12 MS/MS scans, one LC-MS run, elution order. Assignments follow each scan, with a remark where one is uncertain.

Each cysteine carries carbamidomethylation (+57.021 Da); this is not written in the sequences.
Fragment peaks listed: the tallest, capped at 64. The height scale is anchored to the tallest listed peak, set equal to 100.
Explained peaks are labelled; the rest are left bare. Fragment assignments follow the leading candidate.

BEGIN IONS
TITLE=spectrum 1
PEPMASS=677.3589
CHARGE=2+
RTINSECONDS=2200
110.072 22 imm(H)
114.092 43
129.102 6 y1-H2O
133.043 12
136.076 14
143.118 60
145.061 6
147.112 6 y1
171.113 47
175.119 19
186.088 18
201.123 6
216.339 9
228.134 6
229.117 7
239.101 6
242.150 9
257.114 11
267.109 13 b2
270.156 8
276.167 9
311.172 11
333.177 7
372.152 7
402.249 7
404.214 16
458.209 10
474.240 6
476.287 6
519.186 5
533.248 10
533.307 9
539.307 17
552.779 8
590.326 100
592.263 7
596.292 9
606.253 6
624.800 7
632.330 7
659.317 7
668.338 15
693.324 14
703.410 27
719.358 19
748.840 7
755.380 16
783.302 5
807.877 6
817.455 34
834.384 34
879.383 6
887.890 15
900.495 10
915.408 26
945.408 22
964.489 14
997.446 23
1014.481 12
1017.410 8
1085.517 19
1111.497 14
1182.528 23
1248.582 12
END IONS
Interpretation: HEQISDLDRLK
ID confidence: weak
Alternative assignments: n/a
Neutral mass: 1352.703 Da
Probably mixed in: SGSGTM(+15.99)NLGGSLTR (2+), giving 145.061 = b2; 175.119 = y1; 276.167 = y2; 533.307 = y5; 590.326 = y6; 703.410 = y7; 817.455 = y8; 964.489 = y9

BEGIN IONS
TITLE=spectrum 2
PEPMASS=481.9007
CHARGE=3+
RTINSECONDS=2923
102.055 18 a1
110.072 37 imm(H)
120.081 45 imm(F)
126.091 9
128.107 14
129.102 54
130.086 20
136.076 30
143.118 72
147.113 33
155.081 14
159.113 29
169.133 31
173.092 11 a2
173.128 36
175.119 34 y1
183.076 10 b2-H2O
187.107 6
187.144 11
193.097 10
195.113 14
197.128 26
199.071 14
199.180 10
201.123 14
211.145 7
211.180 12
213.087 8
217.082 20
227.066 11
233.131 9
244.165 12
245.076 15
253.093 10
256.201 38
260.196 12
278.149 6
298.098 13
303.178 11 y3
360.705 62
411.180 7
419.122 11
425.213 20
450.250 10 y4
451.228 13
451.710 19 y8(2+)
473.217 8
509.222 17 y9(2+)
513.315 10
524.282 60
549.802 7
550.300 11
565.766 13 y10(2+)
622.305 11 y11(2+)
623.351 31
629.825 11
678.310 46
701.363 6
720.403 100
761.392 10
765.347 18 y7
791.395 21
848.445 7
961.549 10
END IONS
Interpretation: EALIDHGEEFAGR
ID confidence: very strong
Alternative assignments: n/a
PTMs: none | Cleavages seen: 8 of 12 | From protein: unspecific monooxygenase (Cyp2c66, Q5GLZ0) | Neutral mass: 1442.680 Da

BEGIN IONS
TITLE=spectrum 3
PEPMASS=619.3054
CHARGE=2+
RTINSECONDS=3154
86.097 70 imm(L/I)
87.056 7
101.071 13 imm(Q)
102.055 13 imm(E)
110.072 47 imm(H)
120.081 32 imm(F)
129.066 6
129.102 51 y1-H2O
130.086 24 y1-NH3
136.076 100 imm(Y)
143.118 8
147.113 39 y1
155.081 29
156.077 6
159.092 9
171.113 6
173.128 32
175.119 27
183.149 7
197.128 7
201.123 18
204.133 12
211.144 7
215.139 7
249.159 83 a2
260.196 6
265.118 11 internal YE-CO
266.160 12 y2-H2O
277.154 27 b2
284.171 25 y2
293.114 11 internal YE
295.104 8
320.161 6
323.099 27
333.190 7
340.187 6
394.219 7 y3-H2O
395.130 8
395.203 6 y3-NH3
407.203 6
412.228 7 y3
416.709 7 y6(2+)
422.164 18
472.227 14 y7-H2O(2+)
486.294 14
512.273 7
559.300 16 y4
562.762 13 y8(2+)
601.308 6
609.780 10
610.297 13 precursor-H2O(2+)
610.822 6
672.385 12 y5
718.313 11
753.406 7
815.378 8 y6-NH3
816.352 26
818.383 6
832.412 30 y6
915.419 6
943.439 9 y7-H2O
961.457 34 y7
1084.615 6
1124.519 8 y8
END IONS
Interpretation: LYECLFQHK
ID confidence: very strong
Alternative assignments: n/a
PTMs: only the fixed ones | Cleavages seen: 8 of 8 | From protein: Glutamine--tRNA ligase (Qars1, Q8BML9) | Neutral mass: 1236.596 Da

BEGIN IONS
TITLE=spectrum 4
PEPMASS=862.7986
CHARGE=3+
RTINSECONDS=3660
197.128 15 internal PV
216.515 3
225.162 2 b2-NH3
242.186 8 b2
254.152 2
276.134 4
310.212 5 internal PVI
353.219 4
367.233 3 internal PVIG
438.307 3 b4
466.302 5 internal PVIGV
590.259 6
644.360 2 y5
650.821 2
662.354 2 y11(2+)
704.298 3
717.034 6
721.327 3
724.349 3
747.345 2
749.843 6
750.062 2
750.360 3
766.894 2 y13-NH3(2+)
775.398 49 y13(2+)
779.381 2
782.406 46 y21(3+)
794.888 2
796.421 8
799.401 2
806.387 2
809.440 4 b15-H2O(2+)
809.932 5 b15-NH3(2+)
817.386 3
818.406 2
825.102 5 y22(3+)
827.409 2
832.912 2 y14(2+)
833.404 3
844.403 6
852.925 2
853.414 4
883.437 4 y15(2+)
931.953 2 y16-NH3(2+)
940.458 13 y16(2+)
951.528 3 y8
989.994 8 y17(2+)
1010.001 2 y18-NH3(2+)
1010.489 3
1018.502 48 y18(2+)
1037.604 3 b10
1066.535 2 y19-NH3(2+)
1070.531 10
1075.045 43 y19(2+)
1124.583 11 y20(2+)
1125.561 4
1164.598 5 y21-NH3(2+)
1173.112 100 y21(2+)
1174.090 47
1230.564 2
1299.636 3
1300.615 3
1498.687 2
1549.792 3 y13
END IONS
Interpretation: LKPVIGVNTDPERSEGHLCLPVR
ID confidence: very strong
Alternative assignments: n/a
PTMs: only the fixed ones | Cleavages seen: 13 of 22 | From protein: NAD kinase 2, mitochondrial (Nadk2, Q8C5H8) | Neutral mass: 2585.374 Da

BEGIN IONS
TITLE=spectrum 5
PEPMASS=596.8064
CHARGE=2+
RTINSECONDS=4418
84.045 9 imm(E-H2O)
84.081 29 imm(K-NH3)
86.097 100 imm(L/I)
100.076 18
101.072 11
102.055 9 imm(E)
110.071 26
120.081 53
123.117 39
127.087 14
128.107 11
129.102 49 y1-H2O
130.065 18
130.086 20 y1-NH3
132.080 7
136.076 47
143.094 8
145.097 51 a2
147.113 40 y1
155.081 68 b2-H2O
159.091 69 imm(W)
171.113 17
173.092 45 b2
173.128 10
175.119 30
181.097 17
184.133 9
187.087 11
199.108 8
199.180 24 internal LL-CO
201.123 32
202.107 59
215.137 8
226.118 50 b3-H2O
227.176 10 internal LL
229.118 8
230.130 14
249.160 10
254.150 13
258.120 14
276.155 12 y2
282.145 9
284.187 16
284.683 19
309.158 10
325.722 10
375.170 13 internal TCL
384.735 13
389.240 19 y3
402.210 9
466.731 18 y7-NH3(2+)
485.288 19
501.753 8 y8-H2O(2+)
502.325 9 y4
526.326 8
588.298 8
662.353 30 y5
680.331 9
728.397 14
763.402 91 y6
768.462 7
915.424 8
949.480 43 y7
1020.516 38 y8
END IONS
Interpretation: ATAWTCLLEK
ID confidence: very strong
Alternative assignments: n/a
PTMs: only the fixed ones | Cleavages seen: 8 of 9 | From protein: Ran-binding protein 3 (Ranbp3, Q9CT10) | Neutral mass: 1191.598 Da

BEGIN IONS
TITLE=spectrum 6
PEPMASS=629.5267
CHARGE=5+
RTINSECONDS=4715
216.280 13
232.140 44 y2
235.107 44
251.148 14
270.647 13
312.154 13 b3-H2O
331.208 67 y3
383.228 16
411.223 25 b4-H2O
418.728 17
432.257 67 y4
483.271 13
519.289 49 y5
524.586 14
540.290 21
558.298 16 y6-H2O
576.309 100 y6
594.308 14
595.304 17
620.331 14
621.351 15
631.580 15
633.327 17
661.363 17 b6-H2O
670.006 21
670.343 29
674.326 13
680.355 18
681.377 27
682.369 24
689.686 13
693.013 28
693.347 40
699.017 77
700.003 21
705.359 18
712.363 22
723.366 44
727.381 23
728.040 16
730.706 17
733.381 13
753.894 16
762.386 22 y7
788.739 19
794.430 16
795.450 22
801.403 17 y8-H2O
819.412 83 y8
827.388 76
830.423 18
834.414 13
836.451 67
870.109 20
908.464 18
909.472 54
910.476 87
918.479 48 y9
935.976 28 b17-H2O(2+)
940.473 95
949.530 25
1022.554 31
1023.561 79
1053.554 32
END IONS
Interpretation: ESIVLHGATLQEHTCVLHSIVGWGSTVGR
ID confidence: strong
Alternative assignments: n/a
PTMs: only the fixed ones | Cleavages seen: 8 of 28 | From protein: Mannose-1-phosphate guanylyltransferase regulatory subunit alpha (Gmppa, Q922H4) | Neutral mass: 3142.597 Da

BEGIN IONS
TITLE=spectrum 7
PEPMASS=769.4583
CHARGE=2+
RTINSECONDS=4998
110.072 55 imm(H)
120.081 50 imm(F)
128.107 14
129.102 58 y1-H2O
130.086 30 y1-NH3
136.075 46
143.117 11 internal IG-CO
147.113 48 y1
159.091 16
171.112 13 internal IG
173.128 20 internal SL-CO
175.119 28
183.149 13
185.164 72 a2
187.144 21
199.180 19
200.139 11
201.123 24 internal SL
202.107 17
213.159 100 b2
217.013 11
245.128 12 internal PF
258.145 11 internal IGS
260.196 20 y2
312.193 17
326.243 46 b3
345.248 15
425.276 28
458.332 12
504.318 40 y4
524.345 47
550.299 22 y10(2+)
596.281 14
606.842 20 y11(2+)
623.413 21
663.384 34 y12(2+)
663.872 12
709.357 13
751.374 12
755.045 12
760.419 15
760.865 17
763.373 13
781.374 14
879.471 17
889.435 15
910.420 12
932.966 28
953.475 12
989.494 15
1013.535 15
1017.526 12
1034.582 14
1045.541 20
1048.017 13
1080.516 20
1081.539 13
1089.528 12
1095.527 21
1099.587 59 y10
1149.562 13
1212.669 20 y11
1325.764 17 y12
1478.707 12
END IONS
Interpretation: LVLIGSNHSLPFLK
ID confidence: strong
Alternative assignments: n/a
PTMs: none | Cleavages seen: 6 of 13 | From protein: Protein transport protein Sec16A (Sec16a, E9QAT4) | Neutral mass: 1536.902 Da

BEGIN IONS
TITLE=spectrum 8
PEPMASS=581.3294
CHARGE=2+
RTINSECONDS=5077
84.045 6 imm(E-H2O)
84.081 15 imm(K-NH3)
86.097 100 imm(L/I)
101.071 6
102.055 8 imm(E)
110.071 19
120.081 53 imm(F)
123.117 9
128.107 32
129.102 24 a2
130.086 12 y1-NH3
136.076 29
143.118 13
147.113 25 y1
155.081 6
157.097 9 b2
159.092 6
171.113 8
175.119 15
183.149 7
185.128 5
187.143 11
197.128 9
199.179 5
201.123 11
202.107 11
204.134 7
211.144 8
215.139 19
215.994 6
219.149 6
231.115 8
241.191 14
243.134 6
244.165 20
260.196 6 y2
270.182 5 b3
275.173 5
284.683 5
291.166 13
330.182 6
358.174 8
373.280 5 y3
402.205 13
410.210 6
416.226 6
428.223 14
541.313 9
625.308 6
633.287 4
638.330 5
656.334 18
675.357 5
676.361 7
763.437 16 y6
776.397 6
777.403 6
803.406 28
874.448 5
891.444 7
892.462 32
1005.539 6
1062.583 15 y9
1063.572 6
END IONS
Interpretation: VGIENFELLK
ID confidence: very strong
Alternative assignments: n/a
PTMs: none | Cleavages seen: 7 of 9 | From protein: Ribosomal protein S6 kinase alpha-5 (Rps6ka5, Q8C050) | Neutral mass: 1160.644 Da

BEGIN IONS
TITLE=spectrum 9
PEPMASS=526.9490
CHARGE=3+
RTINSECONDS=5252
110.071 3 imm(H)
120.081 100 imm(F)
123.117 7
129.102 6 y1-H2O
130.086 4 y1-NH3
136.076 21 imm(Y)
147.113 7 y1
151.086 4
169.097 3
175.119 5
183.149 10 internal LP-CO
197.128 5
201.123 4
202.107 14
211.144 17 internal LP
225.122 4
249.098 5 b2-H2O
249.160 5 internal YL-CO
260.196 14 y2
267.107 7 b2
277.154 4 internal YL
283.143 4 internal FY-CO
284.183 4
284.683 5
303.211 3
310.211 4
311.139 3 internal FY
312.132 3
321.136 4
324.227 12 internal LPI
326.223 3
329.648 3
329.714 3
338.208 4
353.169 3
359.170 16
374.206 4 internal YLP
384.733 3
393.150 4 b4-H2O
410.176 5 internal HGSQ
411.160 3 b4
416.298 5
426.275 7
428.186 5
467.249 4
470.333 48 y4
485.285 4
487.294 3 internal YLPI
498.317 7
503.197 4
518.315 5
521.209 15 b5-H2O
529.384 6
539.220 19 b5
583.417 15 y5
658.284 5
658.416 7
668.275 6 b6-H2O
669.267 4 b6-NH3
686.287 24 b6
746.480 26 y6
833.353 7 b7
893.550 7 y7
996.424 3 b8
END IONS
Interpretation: EHGSQFFYLPIIK
ID confidence: very strong
Alternative assignments: n/a
PTMs: none | Cleavages seen: 9 of 12 | From protein: Kinesin-like protein KIF13A (Kif13a, Q9EQW7) | Neutral mass: 1577.825 Da

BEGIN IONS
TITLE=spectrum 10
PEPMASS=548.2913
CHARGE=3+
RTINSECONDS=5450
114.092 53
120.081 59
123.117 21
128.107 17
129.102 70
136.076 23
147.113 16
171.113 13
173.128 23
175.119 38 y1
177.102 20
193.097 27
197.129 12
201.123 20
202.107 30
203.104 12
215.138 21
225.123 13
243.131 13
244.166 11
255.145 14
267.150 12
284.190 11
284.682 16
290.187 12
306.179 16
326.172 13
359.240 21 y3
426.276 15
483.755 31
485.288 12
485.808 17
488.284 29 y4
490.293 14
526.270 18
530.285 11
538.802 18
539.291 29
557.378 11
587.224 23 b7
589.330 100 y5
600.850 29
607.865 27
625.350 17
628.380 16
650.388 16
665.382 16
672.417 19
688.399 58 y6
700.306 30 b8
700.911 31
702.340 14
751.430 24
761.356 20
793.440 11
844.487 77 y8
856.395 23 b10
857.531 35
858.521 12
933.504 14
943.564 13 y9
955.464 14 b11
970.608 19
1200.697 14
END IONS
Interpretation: GPSGGACIVGVVTELAR
ID confidence: very strong
Alternative assignments: n/a
PTMs: only the fixed ones | Cleavages seen: 9 of 16 | From protein: E3 ubiquitin-protein ligase TRIM31 (Trim31, Q8R0K2) | Neutral mass: 1641.852 Da

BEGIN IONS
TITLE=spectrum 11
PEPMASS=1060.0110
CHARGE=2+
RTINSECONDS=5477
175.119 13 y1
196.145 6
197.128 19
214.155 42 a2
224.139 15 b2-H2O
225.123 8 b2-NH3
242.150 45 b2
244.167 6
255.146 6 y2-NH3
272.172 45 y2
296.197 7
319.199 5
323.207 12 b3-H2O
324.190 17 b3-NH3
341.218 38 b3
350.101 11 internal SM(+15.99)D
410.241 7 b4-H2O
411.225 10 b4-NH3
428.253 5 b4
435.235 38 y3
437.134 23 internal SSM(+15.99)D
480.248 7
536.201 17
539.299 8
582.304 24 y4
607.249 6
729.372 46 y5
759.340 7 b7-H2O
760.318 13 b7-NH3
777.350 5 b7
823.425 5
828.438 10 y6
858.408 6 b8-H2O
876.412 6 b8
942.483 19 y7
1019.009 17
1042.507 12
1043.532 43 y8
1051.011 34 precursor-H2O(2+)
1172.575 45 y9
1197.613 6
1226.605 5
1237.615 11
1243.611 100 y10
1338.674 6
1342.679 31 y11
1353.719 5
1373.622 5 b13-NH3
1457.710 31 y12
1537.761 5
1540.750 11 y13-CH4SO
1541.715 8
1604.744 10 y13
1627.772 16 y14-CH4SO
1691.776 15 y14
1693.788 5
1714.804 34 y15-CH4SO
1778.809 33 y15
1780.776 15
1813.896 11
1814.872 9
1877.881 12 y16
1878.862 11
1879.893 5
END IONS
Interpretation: QLVSSM(+15.99)DVAETNVFFYPR
ID confidence: very strong
Alternative assignments: n/a
PTMs: oxidation on M6 | Cleavages seen: 16 of 17 | From protein: SEC24 homolog C, COPII coat complex component (Sec24c, G3X972) | Neutral mass: 2118.007 Da

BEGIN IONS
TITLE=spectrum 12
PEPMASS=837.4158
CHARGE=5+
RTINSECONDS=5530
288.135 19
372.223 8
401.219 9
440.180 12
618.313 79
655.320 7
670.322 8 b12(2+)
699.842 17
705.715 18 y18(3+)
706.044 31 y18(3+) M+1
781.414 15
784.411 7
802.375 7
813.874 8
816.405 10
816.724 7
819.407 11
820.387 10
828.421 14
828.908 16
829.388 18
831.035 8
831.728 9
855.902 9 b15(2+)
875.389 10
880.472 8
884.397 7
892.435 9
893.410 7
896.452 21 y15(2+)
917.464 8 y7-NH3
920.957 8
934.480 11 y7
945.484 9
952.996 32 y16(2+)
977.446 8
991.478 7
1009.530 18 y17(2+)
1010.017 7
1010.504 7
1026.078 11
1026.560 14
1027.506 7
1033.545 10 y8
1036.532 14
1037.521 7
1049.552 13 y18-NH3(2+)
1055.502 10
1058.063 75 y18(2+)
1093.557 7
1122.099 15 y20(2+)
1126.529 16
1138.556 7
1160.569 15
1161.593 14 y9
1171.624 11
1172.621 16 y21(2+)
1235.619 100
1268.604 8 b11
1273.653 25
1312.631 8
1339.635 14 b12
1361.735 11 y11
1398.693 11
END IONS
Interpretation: VNPSQTHNNLYAWGQETGAPILTDDVSLQVFM(+15.99)DHLKK
ID confidence: strong
Alternative assignments: n/a
PTMs: oxidation on M32 | Cleavages seen: 13 of 36 | From protein: Protein transport protein Sec23B (Sec23b, Q9D662) | Neutral mass: 4182.043 Da

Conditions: Species: Mus musculus. Sample conditions: strain: C57BL/6; material: jejunum enterocytes. The peptides result from digestion with trypsin. MS2 fragmentation method: HCD.